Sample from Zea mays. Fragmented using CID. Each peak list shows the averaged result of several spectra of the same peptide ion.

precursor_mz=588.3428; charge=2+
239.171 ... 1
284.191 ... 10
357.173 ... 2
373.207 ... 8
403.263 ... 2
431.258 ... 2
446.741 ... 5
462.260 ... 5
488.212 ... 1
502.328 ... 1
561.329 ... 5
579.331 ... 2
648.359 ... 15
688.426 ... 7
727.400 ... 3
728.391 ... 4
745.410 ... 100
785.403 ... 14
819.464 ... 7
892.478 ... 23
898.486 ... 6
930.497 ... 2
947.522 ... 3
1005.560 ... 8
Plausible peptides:
1) GILFPSVSSIR | 99%
PTMs: none; Formula: C54H90N14O15; Monoisotopic mass: 1174.6710 Da; Matched intensity: 81%; Bonds covered: 6 of 10; Residues the ladder does not order: G1-I2, S8-R11
Peak annotations:
239.171 ... 1 [?]
284.191 ... 10 [b3]
357.173 ... 2 [?]
373.207 ... 8 [y7++]
403.263 ... 2 [a4]
431.258 ... 2 [b4]
446.741 ... 5 [y8++]
462.260 ... 5 [y4]
488.212 ... 1 [?]
502.328 ... 1 [?]
561.329 ... 5 [y5]
579.331 ... 2 [precursor-H2O++]
648.359 ... 15 [y6]
688.426 ... 7 [?]
727.400 ... 3 [y7-H2O]
728.391 ... 4 [y7-NH3]
745.410 ... 100 [y7]
785.403 ... 14 [?]
819.464 ... 7 [?]
892.478 ... 23 [y8]
898.486 ... 6 [?]
930.497 ... 2 [?]
947.522 ... 3 [?]
1005.560 ... 8 [y9]